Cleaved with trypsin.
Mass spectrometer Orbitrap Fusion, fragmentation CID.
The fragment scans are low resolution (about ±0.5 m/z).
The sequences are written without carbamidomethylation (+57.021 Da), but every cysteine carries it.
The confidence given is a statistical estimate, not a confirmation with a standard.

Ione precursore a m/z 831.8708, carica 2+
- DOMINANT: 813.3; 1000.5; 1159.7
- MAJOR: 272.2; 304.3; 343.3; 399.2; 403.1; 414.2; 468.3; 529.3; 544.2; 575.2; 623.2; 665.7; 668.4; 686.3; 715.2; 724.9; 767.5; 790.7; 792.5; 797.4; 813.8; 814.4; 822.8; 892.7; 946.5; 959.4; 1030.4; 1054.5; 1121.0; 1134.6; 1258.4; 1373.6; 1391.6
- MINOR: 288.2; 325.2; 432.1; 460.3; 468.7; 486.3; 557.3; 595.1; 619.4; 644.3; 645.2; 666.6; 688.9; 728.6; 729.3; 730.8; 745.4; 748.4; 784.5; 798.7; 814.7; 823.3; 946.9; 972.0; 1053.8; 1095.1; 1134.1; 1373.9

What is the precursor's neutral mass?
1661.727 Da = 2 × (m/z − 1.00728).

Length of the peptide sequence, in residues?
The peptide has 16 residues.

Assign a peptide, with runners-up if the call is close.
1. TTTTVEAEDADDAAPR - 99%

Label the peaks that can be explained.
ion	m/z
y2	272.2
y3	343.3
y4	414.2
y5	529.3
y6	644.3
y7	715.2
y9	959.4
y10	1030.4
y11	1159.7
y12	1258.4
y14^2	730.8
b3	304.3
b11	1134.6
b14	1391.6
y3-18	325.2
y8-17	813.3
b5-18	486.3
b7-18	686.3
b14-18	1373.6
prec-18^2	822.8

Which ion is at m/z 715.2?
The signal at m/z 715.2 is annotated y7: the last 7 residues (ADDAAPR), charge 1+.